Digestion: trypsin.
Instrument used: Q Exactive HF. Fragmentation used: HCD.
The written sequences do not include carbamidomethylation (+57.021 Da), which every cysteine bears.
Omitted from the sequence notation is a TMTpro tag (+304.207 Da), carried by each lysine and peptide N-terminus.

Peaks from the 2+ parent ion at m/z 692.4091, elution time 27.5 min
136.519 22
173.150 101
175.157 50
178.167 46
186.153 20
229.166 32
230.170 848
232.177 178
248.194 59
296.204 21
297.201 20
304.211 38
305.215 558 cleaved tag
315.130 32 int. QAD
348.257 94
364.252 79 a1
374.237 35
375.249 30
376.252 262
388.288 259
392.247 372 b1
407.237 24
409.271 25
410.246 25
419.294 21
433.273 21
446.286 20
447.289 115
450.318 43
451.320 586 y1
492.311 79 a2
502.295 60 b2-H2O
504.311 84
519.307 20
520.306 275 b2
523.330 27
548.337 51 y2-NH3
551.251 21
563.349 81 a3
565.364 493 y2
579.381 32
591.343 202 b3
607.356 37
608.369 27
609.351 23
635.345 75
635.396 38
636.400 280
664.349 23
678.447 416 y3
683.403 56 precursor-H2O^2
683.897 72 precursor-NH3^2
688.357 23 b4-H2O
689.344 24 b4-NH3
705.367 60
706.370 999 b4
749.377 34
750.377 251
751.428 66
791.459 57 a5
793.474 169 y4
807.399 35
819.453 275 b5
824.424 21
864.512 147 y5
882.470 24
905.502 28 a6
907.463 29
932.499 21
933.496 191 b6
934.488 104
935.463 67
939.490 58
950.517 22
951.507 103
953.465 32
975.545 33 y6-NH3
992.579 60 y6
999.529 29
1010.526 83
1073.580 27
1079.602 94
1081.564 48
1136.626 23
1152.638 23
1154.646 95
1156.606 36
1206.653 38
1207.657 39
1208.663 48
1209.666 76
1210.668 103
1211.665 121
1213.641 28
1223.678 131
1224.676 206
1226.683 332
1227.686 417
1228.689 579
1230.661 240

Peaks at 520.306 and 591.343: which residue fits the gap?
Gap 71.037: alanine (A), residue mass 71.037.

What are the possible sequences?
SQADINK, confident
Looks chimeric with: AAGMDGQK, 2+, precursor 693.39. Ions: b2 447.29, b3 504.31, y2 579.38, y3 636.40, b5 750.38, y4 751.43, b6 807.40, y5 882.47, b7 935.46, y6 939.49, y7 1010.53